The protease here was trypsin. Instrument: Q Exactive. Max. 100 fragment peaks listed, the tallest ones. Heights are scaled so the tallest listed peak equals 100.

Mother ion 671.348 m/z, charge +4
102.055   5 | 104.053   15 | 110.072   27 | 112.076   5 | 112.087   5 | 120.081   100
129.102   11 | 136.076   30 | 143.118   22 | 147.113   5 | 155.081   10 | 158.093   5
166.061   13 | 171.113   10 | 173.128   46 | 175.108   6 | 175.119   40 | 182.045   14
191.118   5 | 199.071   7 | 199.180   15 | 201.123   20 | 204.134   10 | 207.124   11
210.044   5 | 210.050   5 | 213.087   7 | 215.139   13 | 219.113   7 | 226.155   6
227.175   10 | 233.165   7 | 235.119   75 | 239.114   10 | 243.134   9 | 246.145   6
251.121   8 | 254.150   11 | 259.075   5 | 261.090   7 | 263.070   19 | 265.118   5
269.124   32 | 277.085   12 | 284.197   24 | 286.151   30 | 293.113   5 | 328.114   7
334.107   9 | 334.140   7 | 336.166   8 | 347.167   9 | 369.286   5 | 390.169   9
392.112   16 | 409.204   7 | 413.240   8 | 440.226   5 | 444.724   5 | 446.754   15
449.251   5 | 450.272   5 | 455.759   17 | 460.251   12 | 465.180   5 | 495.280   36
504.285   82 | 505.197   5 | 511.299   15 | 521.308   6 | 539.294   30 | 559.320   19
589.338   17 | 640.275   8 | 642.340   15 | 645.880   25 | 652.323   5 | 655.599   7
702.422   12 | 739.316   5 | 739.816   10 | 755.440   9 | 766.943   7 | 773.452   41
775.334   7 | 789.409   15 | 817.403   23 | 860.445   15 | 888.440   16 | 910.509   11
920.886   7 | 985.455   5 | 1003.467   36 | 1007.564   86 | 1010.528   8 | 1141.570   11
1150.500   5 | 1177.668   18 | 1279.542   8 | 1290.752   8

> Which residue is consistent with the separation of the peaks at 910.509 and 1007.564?
The gap amounts to 97.055; the matching residue is proline (P) at residue mass 97.053.

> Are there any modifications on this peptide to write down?
Yes - oxidation on M10.

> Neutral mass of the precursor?
It comes to 2681.363 Da, via (m/z − 1.00728) × 4.

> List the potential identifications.
ERPGVMFADM[Oxidation]ELIGIPHTIVLGDR
ID confidence: very strong, 99%

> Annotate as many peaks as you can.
{"102.055": "a1", "104.053": "imm(M)", "110.072": "imm(H)", "112.087": "imm(R-NH3)", "120.081": "imm(F)", "143.118": "internal-IG-CO", "155.081": "internal-PG", "158.093": "y1-NH3", "171.113": "internal-IG", "175.119": "y1", "191.118": "internal-FA-CO", "199.180": "internal-LI-CO", "207.124": "internal-PH-CO", "215.139": "internal-TI", "219.113": "internal-FA", "227.175": "internal-LI", "235.119": "internal-PH", "239.114": "internal-HT", "243.134": "internal-EL", "254.150": "internal-PGV", "259.075": "internal-M[Oxidation]E-H2O", "263.070": "internal-DM[Oxidation]", "269.124": "b2-NH3", "277.085": "internal-M[Oxidation]E", "284.197": "internal-LIG", "286.151": "b2", "334.107": "internal-ADM[Oxidation]", "334.140": "internal-FAD", "336.166": "internal-PHT", "347.167": "y3", "390.169": "internal-M[Oxidation]EL", "392.112": "internal-DM[Oxidation]E", "409.204": "b7^2", "413.240": "internal-ELIG", "440.226": "b4", "444.724": "b8^2", "446.754": "y8-H2O^2", "449.251": "internal-IPHT", "455.759": "y8^2", "460.251": "y4", "465.180": "internal-MFAD", "495.280": "y9-H2O^2", "504.285": "y9^2", "505.197": "internal-DM[Oxidation]EL", "511.299": "a5", "539.294": "b5", "559.320": "y5", "589.338": "y11^2", "640.275": "b11^2", "645.880": "y12^2", "652.323": "b6-H2O", "702.422": "y13^2", "755.440": "y7-H2O", "766.943": "y14^2", "773.452": "y7", "789.409": "a7", "817.403": "b7", "860.445": "a8", "888.440": "b8", "910.509": "y8", "985.455": "b9-H2O", "1003.467": "b9", "1007.564": "y9", "1150.500": "b10", "1177.668": "y11", "1279.542": "b11", "1290.752": "y12"}

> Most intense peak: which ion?
Identity of m/z 120.081: imm(F) - the immonium ion of phenylalanine.

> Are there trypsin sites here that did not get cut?
No.

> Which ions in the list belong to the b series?
b2, b4, b5, b7, b8, b9, b10 and b11.